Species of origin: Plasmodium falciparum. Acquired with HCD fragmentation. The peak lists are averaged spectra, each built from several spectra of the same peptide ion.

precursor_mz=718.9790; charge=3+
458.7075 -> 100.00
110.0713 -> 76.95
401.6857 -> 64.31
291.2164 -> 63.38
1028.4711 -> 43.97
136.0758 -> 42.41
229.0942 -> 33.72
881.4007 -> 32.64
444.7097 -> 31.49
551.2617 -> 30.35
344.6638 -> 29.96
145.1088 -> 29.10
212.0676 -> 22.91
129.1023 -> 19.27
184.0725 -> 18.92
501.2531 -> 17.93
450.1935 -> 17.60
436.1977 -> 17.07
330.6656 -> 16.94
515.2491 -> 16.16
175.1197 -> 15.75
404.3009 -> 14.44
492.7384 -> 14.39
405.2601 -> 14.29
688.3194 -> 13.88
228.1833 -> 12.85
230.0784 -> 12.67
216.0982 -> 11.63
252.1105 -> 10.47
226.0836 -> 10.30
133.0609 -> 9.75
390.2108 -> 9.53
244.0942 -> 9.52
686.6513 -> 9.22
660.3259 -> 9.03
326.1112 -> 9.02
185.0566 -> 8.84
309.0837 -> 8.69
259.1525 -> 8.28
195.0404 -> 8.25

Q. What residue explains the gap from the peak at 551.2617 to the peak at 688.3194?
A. With a residue mass of 137.0589, histidine (H) matches the gap of 137.0577.

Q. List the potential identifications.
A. [iTRAQ4plex]-YNEHNNIFGS[Phospho]NNHTNR - very likely, 95%

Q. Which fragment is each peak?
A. 110.07 (imm. H) | 136.08 (imm. Y) | 145.11 (whole tag) | 175.12 (y1) | 216.10 (internal TN) | 226.08 (internal NE-H2O) | 229.09 (internal NN) | 244.09 (internal NE) | 252.11 (internal HN) | 344.66 (b4++) | 390.21 (y3) | 401.69 (b5++) | 450.19 (b6-NH3++) | 458.71 (b6++) | 515.25 (b7++) | 551.26 (b3) | 660.33 (a4) | 688.32 (b4) | 881.40 (y8-H3PO4) | 1028.47 (y9-H3PO4)

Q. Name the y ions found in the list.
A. y1 and y3.

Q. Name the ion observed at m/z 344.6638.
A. Ion b4++ is the peak at m/z 344.6638: the first 4 residues (YNEH), charge 2+.

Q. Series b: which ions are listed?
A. b3, b4, b5, b6 and b7.